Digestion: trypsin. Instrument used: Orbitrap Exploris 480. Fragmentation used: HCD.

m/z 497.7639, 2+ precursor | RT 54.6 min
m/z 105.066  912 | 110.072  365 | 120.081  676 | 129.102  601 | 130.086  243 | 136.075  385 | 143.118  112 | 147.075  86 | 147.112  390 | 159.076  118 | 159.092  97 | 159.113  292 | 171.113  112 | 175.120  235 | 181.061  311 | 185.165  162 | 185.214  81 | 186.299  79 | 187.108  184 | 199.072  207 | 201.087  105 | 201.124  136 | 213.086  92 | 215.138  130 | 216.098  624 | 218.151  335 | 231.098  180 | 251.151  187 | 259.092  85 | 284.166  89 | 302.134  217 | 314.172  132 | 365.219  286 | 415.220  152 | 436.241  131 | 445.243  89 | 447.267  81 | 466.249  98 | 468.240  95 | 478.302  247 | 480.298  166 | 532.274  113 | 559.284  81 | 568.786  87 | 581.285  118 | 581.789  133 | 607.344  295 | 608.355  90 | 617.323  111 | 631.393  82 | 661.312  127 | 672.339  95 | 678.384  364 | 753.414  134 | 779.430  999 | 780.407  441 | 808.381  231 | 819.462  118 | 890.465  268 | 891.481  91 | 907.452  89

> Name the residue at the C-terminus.
The residue is lysine (K).

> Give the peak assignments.
120.081 → imm(F)
129.102 → y_1-H2O
130.086 → y_1-NH3
147.112 → y_1
199.072 → b_2-NH3
201.124 → y_2-NH3
216.098 → b_2
218.151 → y_2
302.134 → int(TAE)
314.172 → int(AEL)
365.219 → y_3
415.220 → int(TAEL)
445.243 → y_8-H2O++
478.302 → y_4
607.344 → y_5
678.384 → y_6
779.430 → y_7
890.465 → y_8-NH3

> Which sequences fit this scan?
SQTAELFAK
Conf.: 0.99
Runners-up: n/a

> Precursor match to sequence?
With a calculated m/z of 497.7638, the error comes to +0.1 ppm.